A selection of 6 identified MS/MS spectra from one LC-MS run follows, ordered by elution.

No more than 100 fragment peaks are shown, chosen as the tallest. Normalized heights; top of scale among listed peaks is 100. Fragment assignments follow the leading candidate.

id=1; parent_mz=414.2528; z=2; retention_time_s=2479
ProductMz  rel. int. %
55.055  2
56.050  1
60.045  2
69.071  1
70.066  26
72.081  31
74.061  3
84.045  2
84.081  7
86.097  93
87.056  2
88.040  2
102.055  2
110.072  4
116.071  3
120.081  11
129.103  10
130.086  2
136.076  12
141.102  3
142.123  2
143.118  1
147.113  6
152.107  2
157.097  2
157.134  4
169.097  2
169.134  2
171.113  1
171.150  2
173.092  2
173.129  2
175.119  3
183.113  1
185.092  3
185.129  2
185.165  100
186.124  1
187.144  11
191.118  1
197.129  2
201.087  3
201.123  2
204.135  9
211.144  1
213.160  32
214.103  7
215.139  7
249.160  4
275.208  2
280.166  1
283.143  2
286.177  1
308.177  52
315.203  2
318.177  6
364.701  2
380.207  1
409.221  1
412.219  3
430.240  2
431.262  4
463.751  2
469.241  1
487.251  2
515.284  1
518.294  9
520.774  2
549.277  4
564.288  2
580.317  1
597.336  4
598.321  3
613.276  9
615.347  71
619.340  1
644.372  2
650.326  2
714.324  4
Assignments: y1+ +K at 147.113, y2+ +G at 204.135, y3+ +N at 318.177, y4+ +L at 431.262, y5+ +S at 518.294, y6+ +P at 615.347, y6++ at 308.177, b2+ +VI at 213.160, y1-H2O+ at 129.103, y1-NH3+ at 130.086, y2-H2O+ at 186.124, y6-H2O+ at 597.336, y6-NH3+ at 598.321, a2+ at 185.165, internal PS-CO at 157.097, internal SL-CO at 173.129, internal SL-H2O at 183.113, internal PS at 185.092, internal SL at 201.123, internal IP at 211.144, internal PSLN at 412.219, internal PSLNG at 469.241, imm S at 60.045, imm P at 70.066, imm V at 72.081, imm K-NH3 at 84.081, imm L/I at 86.097, imm N at 87.056
Sequence: VIPSLNGK
Match confidence: 0.99
Mods: none
Calculated mass: 826.4913 Da
Mass error: -0.2 ppm
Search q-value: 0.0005
Source protein: Glyceraldehyde-3-phosphate dehydrogenase (CNAG_06699, J9VRH1)
Species: Cryptococcus neoformans

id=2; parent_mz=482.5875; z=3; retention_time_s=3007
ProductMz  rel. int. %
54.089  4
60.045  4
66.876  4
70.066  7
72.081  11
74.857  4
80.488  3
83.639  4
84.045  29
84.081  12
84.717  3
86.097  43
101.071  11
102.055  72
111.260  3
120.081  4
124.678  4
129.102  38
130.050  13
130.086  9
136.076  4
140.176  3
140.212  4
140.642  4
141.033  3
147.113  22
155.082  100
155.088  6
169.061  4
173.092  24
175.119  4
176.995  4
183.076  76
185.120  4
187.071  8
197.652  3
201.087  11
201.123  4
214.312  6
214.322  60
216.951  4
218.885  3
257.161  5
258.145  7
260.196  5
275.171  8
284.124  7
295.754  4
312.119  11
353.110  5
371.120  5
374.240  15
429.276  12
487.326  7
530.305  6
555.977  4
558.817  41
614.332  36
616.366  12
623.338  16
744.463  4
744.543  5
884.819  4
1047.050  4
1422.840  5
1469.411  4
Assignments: y1+ +K at 147.113, y2+ +Q at 275.171, y3+ +V at 374.240, y4+ +L at 487.326, y5+ +E at 616.366, y6+ +K at 744.463, y7++ +L at 429.276, y9++ +SD at 530.305, y10++ +G at 558.817, y11++ +E at 623.338, b2+ +EA at 201.087, y1-H2O+ at 129.102, y1-NH3+ at 130.086, y2-H2O+ at 257.161, y2-NH3+ at 258.145, y11-H2O++ at 614.332, b2-H2O+ at 183.076, b3-H2O+ at 312.119, a1+ at 102.055, a2+ at 173.092, internal EG-H2O at 169.061, internal EG at 187.071, imm S at 60.045, imm V at 72.081, imm E-H2O at 84.045, imm K-NH3 at 84.081, imm L/I at 86.097, imm Q at 101.071
Sequence: EAEGSDLKELVQK
Match confidence: 0.99
Mods: none
Calculated mass: 1444.7409 Da
Mass error: -0.2 ppm
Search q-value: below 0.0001
Source protein: Small ribosomal subunit protein eS1 (RPS1, J9VLP5)
Species: Cryptococcus neoformans

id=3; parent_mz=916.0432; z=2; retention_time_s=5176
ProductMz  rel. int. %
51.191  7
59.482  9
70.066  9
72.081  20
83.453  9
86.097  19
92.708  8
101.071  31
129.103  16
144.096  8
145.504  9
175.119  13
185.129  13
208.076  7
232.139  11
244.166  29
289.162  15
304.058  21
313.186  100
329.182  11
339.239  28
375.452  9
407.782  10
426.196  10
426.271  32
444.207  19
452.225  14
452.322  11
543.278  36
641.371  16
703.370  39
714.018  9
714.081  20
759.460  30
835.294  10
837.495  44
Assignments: y1+ +R at 175.119, y2+ +G at 232.139, y7+ at 641.371, y9+ +PV at 837.495, y16++ at 759.460, b6+ at 543.278, internal AALG at 313.186, internal PIK at 339.239, internal PIKI at 452.322, imm P at 70.066, imm V at 72.081, imm L/I at 86.097
Sequence: VVDTGAPIKIPVGPAALGR
Match confidence: 0.90
Mods: none
Calculated mass: 1830.0727 Da
Mass error: -0.5 ppm
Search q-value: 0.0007
Source protein: ATP synthase subunit beta (CNAG_05918, J9VPP7)
Species: Cryptococcus neoformans

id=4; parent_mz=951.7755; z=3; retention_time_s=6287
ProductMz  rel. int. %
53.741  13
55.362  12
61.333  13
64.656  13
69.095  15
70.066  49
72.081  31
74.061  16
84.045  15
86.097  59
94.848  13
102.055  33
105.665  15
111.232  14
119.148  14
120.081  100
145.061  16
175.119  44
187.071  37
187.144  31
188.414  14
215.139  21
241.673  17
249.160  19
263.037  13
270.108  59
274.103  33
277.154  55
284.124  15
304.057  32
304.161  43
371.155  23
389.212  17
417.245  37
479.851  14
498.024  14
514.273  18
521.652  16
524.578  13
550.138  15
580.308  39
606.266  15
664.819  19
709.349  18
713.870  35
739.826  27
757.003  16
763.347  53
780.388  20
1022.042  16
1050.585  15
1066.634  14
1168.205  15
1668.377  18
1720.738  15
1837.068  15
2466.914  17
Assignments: y1+ +R at 175.119, y2+ +E at 304.161, y3+ +I at 417.245, y4+ +Y at 580.308, y5+ +E at 709.349, y6+ +A at 780.388, y13++ at 763.347, b2+ +TL at 215.139, b13++ at 664.819, a1+ at 74.061, a2+ at 187.144, internal PGD at 270.108, internal SGE at 274.103, internal GEP at 284.124, internal SGEP at 371.155, imm P at 70.066, imm E-H2O at 84.045, imm L/I at 86.097, imm E at 102.055, imm F at 120.081
Sequence: TLGPHLAM[+15.9949]AFSGEPGDTNNFAEYIER
Match confidence: 0.90
Mods: oxidation on M8
Calculated mass: 2852.3076 Da
Mass error: -1.0 ppm
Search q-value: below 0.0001
Source protein: Proteasome subunit beta (CNAG_02886, J9VQ27)
Species: Cryptococcus neoformans

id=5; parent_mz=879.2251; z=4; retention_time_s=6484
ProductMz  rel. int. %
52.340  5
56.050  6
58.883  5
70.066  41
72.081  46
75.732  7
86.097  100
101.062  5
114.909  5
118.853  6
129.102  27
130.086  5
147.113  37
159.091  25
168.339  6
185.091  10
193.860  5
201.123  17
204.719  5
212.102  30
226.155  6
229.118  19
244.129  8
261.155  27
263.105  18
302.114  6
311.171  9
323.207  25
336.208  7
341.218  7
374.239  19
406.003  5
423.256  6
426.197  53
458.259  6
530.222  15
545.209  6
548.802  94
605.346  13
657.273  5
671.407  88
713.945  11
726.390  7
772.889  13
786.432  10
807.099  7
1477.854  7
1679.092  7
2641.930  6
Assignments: y1+ +K at 147.113, y2+ +N at 261.155, y3+ +L at 374.239, y6+ +PSI at 671.407, y6++ at 336.208, y7+ +D at 786.432, y10++ +PNV at 548.802, y11++ +L at 605.346, b2+ +LD at 229.118, b4+ +WD at 530.222, y1-H2O+ at 129.102, y1-NH3+ at 130.086, y2-NH3+ at 244.129, b13-NH3++ at 772.889, a2+ at 201.123, internal PS at 185.091, internal NP at 212.102, internal PK at 226.155, internal DW at 302.114, internal PNV at 311.171, internal PPK at 323.207, internal ILN at 341.218, internal PNVD at 426.197, imm P at 70.066, imm V at 72.081, imm L/I at 86.097, imm W at 159.091
Sequence: LDWDKINPPKPEQVRPYEVLPNVDPSILNK
Match confidence: 0.90
Mods: none
Calculated mass: 3512.8668 Da
Mass error: +1.3 ppm
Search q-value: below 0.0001
Source protein: UTP--glucose-1-phosphate uridylyltransferase (CNAG_02748, J9VMZ2)
Species: Cryptococcus neoformans

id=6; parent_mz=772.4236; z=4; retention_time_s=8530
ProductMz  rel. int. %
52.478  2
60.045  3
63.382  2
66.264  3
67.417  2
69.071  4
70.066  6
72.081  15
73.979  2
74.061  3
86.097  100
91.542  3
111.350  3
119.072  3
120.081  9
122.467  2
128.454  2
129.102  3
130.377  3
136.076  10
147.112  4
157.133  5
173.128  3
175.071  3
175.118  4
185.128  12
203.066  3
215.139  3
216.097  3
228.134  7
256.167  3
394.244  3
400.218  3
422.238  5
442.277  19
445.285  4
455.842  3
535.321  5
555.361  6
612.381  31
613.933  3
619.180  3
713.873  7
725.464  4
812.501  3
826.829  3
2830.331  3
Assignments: y1+ +R at 175.118, y4+ +PLG at 442.277, y5+ +L at 555.361, y6+ +G at 612.381, y7+ +I at 725.464, y8+ +S at 812.501, y11++ +GLS at 535.321, b2+ +IA at 185.128, a2+ at 157.133, internal SS at 175.071, internal SD at 203.066, internal LT at 215.139, internal TN at 216.097, internal LTNA at 400.218, internal PGPGI at 422.238, imm S at 60.045, imm P at 70.066, imm V at 72.081, imm T at 74.061, imm L/I at 86.097
Sequence: IASWSDLTNAHSVPGPGIITGLSSIGLPLGR
Match confidence: 0.90
Mods: none
Calculated mass: 3085.6560 Da
Mass error: +3.0 ppm
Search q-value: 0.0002
Source protein: Orotidine 5'-phosphate decarboxylase (CNAG_04961, J9VIF2)
Species: Cryptococcus neoformans

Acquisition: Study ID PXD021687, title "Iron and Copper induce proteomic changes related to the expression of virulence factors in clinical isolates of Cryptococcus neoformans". The origin of the sample is Cryptococcus neoformans VNI. Recorded for this sample: strain: clinical isolate 2807 (VNI); material: cytoplasmic protein extract of yeast cells; medium: minimal medium. For digestion, trypsin was used. Instrument = Q Exactive HF.